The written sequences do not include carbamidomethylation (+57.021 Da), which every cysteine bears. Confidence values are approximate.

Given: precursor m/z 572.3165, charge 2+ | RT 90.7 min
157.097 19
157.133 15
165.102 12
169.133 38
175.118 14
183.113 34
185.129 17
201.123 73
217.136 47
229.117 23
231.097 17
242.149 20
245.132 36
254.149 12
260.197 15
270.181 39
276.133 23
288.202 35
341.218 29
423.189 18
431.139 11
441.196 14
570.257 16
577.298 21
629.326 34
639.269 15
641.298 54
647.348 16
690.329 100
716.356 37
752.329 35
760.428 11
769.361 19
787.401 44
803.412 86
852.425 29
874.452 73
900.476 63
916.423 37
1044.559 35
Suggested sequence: VGLAIGDEELK (confidence 0.99)
PTMs: none | Molecular formula: C50H86N12O18 | Calculated monoisotopic mass: 1142.6183 Da | Precursor mass error: +0.1 ppm | Matched intensity: 33% | Cleavages seen: 6 of 10 | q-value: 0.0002 | Source protein: Putative pre-16S rRNA nuclease (aq_1498, O67469) | Residues the ladder does not order: G6-E9, L10-K11
Annotated peaks: 157.097 b2 | 242.149 internal-GLA | 260.197 y2 | 270.181 b3 | 341.218 b4 | 431.139 internal-GDEE | 690.329 y6 | 803.412 y7 | 874.452 y8 | 1044.559 y10
Likely co-fragmented peptide: EVFQAFM[Oxidation]EK (2+), giving 229.117 b2 | 423.189 y3 | 570.257 y4 | 641.298 y5 | 916.423 y7

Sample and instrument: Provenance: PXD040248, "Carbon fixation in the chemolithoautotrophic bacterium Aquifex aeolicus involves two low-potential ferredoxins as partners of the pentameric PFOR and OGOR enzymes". The sample material stems from Aquifex aeolicus. Protease used: trypsin. MS2 spectra: HCD, acquired on Q Exactive.